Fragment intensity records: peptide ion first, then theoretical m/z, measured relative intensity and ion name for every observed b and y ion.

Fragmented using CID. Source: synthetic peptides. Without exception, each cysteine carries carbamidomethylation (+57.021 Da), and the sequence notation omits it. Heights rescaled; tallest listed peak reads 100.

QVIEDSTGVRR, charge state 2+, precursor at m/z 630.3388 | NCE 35
228.1343 9 b2
294.6824 1 y5++
331.2201 4 y2
338.1985 88 y6++
341.2183 7 b3
395.7119 26 y7++
430.2885 2 y3
460.2332 4 y8++
470.2609 13 b4
487.3099 6 y4
516.7753 14 y9++
543.2829 5 b10++
566.3094 14 y10++
585.2878 35 b5
588.3576 7 y5
672.3199 1 b6
675.3896 100 y6
773.3676 12 b7
790.4166 14 y7
830.3890 1 b8
919.4592 4 y8
929.4575 1 b9
1032.5432 4 y9
1085.5586 16 b10
1131.6117 2 y10

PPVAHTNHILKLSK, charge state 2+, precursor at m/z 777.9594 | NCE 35
234.1448 4 y2
294.1812 10 b3
347.2289 16 y3
359.1876 1 b7++
365.2183 9 b4
427.7170 16 b8++
475.3239 21 y4
484.2591 22 b9++
502.2773 10 b5
527.3244 3 y9++
540.8011 34 b10++
588.4079 18 y5
595.8538 7 y10++
603.3250 12 b6
604.8486 20 b11++
631.3724 9 y11++
661.3906 99 b12++
680.9066 9 y12++
701.4920 12 y6
704.9066 100 b13++
717.3679 9 b7
729.4330 55 y13++
838.5509 9 y7
854.4268 15 b8
952.5938 10 y8
967.5108 44 b9
1053.6415 19 y9
1080.5948 42 b10
1190.7004 17 y10
1208.6898 23 b11
1261.7375 12 y11
1321.7739 4 b12
1360.8059 4 y12
1408.8059 3 b13
1457.8588 1 y13

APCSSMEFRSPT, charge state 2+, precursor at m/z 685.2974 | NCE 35
217.1183 11 y2
304.1503 9 y3
329.1278 14 b3
368.6848 1 y6++
416.1598 7 b4
434.2051 1 y7++
460.2514 29 y4
503.1919 6 b5
521.2371 1 y9++
533.7259 4 b9++
577.2419 13 b10++
601.2524 21 y10++
607.3198 50 y5
625.7682 12 b11++
634.2324 14 b6
649.7788 100 y11++
736.3624 34 y6
763.2750 19 b7
867.4029 31 y7
910.3433 13 b8
954.4349 32 y8
1041.4669 43 y9
1066.4445 27 b9
1153.4764 35 b10
1201.4977 25 y10
1250.5293 1 b11
1298.5504 1 y11

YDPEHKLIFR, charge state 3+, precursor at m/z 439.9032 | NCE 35
161.5973 1 y2++
175.1190 1 y1
218.1394 1 y3++
274.6814 1 y4++
279.0975 15 b2
322.1874 2 y2
338.7289 1 y5++
376.1503 1 b3
385.6770 1 b6++
407.2583 5 y6++
435.2714 1 y3
442.2191 1 b7++
471.7796 1 y7++
498.7611 1 b8++
505.1929 1 b4
520.3060 100 y8++
548.3555 2 y4
572.2953 1 b9++
577.8195 9 y9++
642.2518 1 b5
676.4504 1 y5
770.3468 1 b6
813.5094 1 y6
883.4308 1 b7
942.5519 1 y7

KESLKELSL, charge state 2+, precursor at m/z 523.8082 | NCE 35
219.1339 35 y2
258.1448 14 b2
293.6816 1 b5++
295.1814 2 y5++
332.2180 6 y3
345.1768 17 b3
351.7234 1 y6++
358.2029 5 b6++
395.2395 5 y7++
414.7449 21 b7++
458.2609 100 b4
461.2606 7 y4
586.3559 22 b5
589.3555 24 y5
702.4396 9 y6
715.3985 11 b6
789.4716 75 y7
828.4825 47 b7
915.5146 28 b8
918.5142 81 y8

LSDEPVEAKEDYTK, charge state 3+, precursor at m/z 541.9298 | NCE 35
201.1234 10 b2
248.1605 1 y2
316.1503 2 b3
328.1503 1 y5++
392.1978 1 y6++
411.2238 3 y3
427.7163 6 y7++
445.1929 3 b4
485.2480 1 b9++
492.2376 1 y8++
526.2507 1 y4
549.7693 1 b10++
590.2982 17 y10++
607.2828 1 b11++
641.3141 1 b6
654.8195 18 y11++
655.2933 18 y5
688.8145 1 b12++
739.3383 1 b13++
755.8490 100 y13++
770.3567 2 b7
783.3883 1 y6
841.3938 1 b8
854.4254 1 y7
969.4888 1 b9
983.4680 1 y8
1082.5364 1 y9
1179.5892 1 y10

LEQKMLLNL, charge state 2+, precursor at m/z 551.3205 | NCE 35
243.1339 27 b2
246.1448 22 y2
250.1474 1 b4++
315.6676 1 b5++
359.2289 20 y3
366.2278 1 y6++
371.1925 12 b3
372.2097 7 b6++
428.7517 14 b7++
430.2571 15 y7++
472.3130 24 y4
485.7731 100 b8++
499.2875 6 b4
603.3535 4 y5
630.3279 9 b5
731.4484 13 y6
743.4120 37 b6
856.4961 60 b7
859.5070 39 y7
970.5390 14 b8
988.5496 2 y8

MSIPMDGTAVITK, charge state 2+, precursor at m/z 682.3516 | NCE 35
219.0798 2 b2
248.1605 1 y2
332.1638 5 b3
345.2133 1 y7++
361.2445 3 y3
402.7267 1 y8++
429.2166 1 b4
460.3130 1 y4
468.2469 1 y9++
516.7733 54 y10++
531.3501 1 y5
560.2571 1 b5
573.3154 22 y11++
616.8314 1 y12++
632.3978 1 y6
675.2841 1 b6
689.4192 3 y7
732.3055 1 b7
804.4462 4 y8
833.3532 1 b8
904.3903 1 b9
935.4866 2 y9
1003.4587 2 b10
1032.5394 100 y10
1116.5427 1 b11
1145.6234 2 y11
1217.5905 1 b12
1232.6555 1 y12

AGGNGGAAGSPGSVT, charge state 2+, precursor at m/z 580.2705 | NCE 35
186.0873 1 b3
219.1339 8 y2
300.1302 3 b4
306.1660 1 y3
357.1517 1 b5
363.1874 1 y4
414.1732 2 b6
460.2402 100 y5
485.2103 28 b7
547.2722 32 y6
556.2474 42 b8
604.2937 49 y7
613.2689 19 b9
675.3308 44 y8
700.3009 71 b10
746.3679 3 y9
797.3536 1 b11
803.3893 4 y10
854.3751 6 b12
860.4108 6 y11
941.4072 34 b13
974.4537 1 y12
1031.4752 1 y13
1040.4756 33 b14

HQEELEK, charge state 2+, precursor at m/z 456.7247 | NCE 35
147.1128 28 y1
266.1248 35 b2
276.1554 16 y2
319.1506 4 b5++
324.1660 9 y5++
383.6719 7 b6++
388.1953 6 y6++
389.2395 32 y3
395.1674 16 b3
518.2820 21 y4
524.2100 37 b4
637.2940 39 b5
647.3246 91 y5
766.3366 100 b6
775.3832 84 y6

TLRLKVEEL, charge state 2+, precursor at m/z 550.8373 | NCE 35
215.1390 7 b2
261.1445 10 y2
306.7132 7 b5++
309.1789 1 y5++
356.2474 11 b6++
365.7209 1 y6++
371.2401 36 b3
390.1871 7 y3
420.7687 32 b7++
443.7715 8 y7++
484.3242 27 b4
485.2900 100 b8++
489.2555 7 y4
500.3135 8 y8++
612.4191 81 b5
617.3505 8 y5
711.4875 75 b6
730.4345 12 y6
840.5302 90 b7
886.5356 12 y7
969.5728 7 b8
999.6197 1 y8